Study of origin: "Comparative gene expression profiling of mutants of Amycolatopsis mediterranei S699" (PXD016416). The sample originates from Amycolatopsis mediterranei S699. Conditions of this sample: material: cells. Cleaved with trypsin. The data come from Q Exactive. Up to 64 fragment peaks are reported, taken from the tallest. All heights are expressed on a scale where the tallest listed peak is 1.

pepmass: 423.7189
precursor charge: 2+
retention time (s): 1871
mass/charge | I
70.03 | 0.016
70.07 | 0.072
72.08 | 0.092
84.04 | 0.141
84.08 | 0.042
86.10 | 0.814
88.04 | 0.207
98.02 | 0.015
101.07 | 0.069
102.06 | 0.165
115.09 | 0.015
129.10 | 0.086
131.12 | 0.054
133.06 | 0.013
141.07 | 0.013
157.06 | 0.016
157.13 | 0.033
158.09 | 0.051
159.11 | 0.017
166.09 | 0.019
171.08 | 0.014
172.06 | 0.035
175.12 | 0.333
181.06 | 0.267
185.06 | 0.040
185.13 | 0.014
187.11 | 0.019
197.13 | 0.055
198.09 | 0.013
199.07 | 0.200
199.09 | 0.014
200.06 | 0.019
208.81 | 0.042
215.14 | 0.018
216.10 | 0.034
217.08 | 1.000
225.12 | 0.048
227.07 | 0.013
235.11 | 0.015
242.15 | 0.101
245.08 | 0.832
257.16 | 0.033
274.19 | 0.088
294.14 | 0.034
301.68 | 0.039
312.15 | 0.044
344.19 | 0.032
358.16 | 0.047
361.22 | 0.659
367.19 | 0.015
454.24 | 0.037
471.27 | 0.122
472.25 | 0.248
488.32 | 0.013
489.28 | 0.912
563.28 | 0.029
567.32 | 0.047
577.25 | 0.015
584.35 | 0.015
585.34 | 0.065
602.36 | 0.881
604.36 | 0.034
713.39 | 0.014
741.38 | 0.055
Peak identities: y1 +R = 175.12, y2 +V = 274.19, y3 +S = 361.22, y4 +Q = 489.28, y5 +L = 602.36, y5++ = 301.68, b2 +DE = 245.08, b3 +L = 358.16, y1-NH3 = 158.09, y2-NH3 = 257.16, y3-NH3 = 344.19, y4-H2O = 471.27, y4-NH3 = 472.25, y5-H2O = 584.35, y5-NH3 = 585.34, y6-H2O = 713.39, b2-H2O = 227.07, a1 = 88.04, a2 = 217.08, int SV-CO = 159.11, int SV = 187.11, int QS-H2O = 198.09, int QS = 216.10, int LQ = 242.15, immonium V = 72.08, immonium E-H2O = 84.04, immonium L/I = 86.10, immonium Q = 101.07, immonium E = 102.06
Proposed peptides: {"DELQSVR": "99%"}
Elemental formula: C34H59N11O14 | Calculated mass: 845.4243 Da | Error: -1.2 ppm | Bonds covered: 5 of 6 | Source protein: Ribosome-recycling factor (frr, A0A9R0NTW1) | Residues: 22-28 | Residues the ladder does not order: D1-E2